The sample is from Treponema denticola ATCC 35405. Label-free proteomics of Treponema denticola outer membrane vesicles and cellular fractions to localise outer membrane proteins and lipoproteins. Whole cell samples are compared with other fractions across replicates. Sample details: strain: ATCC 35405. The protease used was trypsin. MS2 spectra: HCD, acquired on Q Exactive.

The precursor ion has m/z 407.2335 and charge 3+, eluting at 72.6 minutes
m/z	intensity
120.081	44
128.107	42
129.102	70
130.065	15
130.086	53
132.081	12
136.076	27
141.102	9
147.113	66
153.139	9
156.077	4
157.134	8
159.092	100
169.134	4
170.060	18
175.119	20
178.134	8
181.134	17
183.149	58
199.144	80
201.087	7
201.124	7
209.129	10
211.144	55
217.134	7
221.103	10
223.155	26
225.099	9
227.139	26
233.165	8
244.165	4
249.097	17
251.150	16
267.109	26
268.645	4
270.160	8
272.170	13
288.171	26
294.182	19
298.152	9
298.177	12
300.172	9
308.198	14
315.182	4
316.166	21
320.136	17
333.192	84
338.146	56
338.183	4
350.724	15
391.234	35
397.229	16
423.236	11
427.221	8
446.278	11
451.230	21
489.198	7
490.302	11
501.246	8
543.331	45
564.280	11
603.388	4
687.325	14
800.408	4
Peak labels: y1-H2O = 129.102 | y1-NH3 = 130.086 | y1 = 147.113 | immonium W = 159.092 | a2 = 199.144 | b2-H2O = 209.129 | b2 = 227.139 | y4²⁺ = 272.170 | b3 = 298.177 | y2-H2O = 315.182 | y2-NH3 = 316.166 | internal AEH-H2O = 320.136 | y2 = 333.192 | internal AEH = 338.146 | b4 = 427.221 | y3 = 446.278 | internal IAEH = 451.230 | y4 = 543.331 | b5 = 564.280
Candidate: (+42.01)-AIAEHIPIWK
Est. probability: 0.90
Other possibilities: -
Modifications: acetylation on the N-terminus | Formula: C59H90N14O14 | Monoisotopic mass: 1218.6761 Da | Error: +2.1 ppm | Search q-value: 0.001 | From protein: Pyruvate ferredoxin/flavodoxin oxidoreductase family protein (TDE_0665, Q73PY0) | Protein's organism: Treponema denticola | Observed mass: 1218.679 Da